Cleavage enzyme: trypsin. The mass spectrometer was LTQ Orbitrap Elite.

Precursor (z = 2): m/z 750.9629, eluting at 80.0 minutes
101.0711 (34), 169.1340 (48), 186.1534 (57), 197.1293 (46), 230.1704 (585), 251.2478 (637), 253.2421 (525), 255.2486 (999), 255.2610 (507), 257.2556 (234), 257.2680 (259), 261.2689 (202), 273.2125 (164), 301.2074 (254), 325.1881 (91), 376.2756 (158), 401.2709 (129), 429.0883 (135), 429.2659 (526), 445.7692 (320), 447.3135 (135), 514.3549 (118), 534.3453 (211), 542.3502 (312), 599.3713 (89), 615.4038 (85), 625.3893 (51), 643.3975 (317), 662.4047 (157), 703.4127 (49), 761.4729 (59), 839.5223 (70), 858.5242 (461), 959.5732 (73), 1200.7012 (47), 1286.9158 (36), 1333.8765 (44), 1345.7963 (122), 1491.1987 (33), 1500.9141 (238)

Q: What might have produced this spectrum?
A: [TMT6plex]-AQLTPVQSAK[TMT6plex]
Reliability: firm, 99%

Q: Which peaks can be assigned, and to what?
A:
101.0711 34 immonium Q
169.1340 48 ?
186.1534 57 ?
197.1293 46 ?
230.1704 585 intact tag
251.2478 637 ?
253.2421 525 ?
255.2486 999 ?
255.2610 507 ?
257.2556 234 ?
257.2680 259 ?
261.2689 202 ?
273.2125 164 a1+
301.2074 254 b1+
325.1881 91 int. PVQ
376.2756 158 y1+
401.2709 129 a2+
429.0883 135 ?
429.2659 526 b2+
445.7692 320 ?
447.3135 135 y2+
514.3549 118 a3+
534.3453 211 y3+
542.3502 312 b3+
599.3713 89 ?
615.4038 85 a4+
625.3893 51 b4-H2O+
643.3975 317 b4+
662.4047 157 y4+
703.4127 49 ?
761.4729 59 y5+
839.5223 70 b6+
858.5242 461 y6+
959.5732 73 y7+
1200.7012 47 ?
1286.9158 36 ?
1333.8765 44 ?
1345.7963 122 ?
1491.1987 33 ?
1500.9141 238 precursor+

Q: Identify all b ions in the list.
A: b1, b2, b3, b4 and b6.

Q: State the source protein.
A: Coronin (A0A3Q2FRE5), residues 201 to 210.

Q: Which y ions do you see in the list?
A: y1, y2, y3, y4, y5, y6 and y7.

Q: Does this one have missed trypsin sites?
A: No.